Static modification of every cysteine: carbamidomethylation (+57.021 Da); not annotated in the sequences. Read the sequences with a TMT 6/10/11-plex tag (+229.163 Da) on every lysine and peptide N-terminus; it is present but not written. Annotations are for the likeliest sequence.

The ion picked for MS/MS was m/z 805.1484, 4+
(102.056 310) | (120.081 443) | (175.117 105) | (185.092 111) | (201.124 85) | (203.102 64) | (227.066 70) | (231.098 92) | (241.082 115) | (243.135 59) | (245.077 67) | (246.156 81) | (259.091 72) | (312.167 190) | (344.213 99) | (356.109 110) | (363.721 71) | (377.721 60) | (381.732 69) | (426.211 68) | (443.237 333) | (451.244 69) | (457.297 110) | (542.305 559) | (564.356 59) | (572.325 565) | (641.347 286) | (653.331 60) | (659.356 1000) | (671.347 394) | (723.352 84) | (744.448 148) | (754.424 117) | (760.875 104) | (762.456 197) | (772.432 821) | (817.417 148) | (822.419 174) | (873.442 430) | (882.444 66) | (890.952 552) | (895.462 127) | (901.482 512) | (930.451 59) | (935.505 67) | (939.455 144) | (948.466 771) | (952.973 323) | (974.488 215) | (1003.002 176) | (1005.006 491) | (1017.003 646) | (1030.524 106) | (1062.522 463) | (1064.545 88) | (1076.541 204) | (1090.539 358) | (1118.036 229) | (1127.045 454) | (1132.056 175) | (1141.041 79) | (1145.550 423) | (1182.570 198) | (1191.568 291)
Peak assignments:
b4: 659.356
b5: 772.432
b15^2+: 1017.003
b3: 572.325
y5-CH4SO: 542.305
b6: 901.482
immonium F: 120.081
y8-CH4SO: 873.442
b8: 1145.550
y6-CH4SO: 671.347
b16^2+: 1090.539
y4-CH4SO: 443.237
b14^2+: 952.973
immonium E: 102.056
b4-H2O: 641.347
y9-CH4SO: 974.488
b18-H2O^2+: 1182.570
b17-H2O^2+: 1132.056
a5: 744.448
b13^2+: 895.462
b5-H2O: 754.424
int(EE-H2O): 241.082
int(TT-H2O): 185.092
b2: 457.297
b7: 1030.524
y1: 175.117
b1: 344.213
int(TE): 231.098
int(SL): 201.124
y2: 246.156
int(EE): 259.091
int(ED-H2O): 227.066
int(ED): 245.077
int(TT): 203.102
int(LE): 243.135
Assignment: NLDSLEEDLDFLRDQFTTTEVNM[Oxidation]AR
Match confidence: confident, 99%
Precursor mass error: +6.1 ppm | Explained intensity: 63% | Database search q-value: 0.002 | Protein match: Prefoldin subunit 3 (VBP1, P61758) | Species: Homo sapiens | Order not fixed by the main ion series: L9-R13, T17-M23

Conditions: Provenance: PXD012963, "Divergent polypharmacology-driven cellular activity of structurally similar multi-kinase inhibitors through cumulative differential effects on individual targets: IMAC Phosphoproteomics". Sample species: Homo sapiens. Recorded for this sample: strain: NCI-H1155; material: cells; health: lung cancer cell line; dose: 1 µM; time: 3 h; extract: IMAC phosphopeptide enrichment; tmt channels: DMSO vehicle, foretinib, cabozantinib (duplicates each). Digestion enzyme: trypsin. Tandem mass spectra were obtained on Q Exactive.